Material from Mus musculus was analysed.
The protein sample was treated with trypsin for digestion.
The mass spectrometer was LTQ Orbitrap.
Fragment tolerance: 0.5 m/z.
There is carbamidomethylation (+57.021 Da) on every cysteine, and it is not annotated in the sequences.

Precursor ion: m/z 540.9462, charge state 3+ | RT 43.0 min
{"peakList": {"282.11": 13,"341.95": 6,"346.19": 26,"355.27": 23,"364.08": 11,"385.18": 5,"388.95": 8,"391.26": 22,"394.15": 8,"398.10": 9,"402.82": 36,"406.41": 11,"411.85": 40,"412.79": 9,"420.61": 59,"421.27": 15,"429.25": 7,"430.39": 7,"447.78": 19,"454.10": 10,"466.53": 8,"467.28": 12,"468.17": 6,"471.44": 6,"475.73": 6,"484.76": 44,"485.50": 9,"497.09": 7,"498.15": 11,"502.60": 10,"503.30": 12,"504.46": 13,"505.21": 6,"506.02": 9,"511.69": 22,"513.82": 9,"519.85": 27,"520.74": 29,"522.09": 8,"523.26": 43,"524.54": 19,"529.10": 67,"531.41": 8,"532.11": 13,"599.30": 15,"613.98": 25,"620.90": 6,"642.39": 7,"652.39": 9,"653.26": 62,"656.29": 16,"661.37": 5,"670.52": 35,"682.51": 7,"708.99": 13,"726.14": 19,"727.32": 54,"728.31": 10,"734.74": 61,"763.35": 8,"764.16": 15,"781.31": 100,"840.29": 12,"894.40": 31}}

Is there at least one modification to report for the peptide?
Yes. Mods: a heavy SILAC label on K14.

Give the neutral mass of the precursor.
In daltons, 1619.817, from (m/z − 1.00728) × 3.

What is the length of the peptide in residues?
Length: 14 residues.

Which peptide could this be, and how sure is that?
AHTSTTQLQEELEK[+6.0201] (confidence 99%)

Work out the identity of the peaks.
y6 at 781.31; y5 at 653.26; b13(2+) at 734.74; b8(2+) at 420.61; b7 at 727.32; b9(2+) at 484.76; b8-H2O(2+) at 411.85; b12(2+) at 670.52; y7 at 894.40; b11(2+) at 613.98; b7-H2O(2+) at 355.27; y6(2+) at 391.26; y8(2+) at 511.69; y7(2+) at 447.78; y11(2+) at 656.29; b6 at 599.30; y2 at 282.11; b8 at 840.29; b5 at 498.15; b7(2+) at 364.08; b7 iso1 at 728.31; y6-H2O at 763.35; b9-H2O(2+) at 475.73; b12-H2O(2+) at 661.37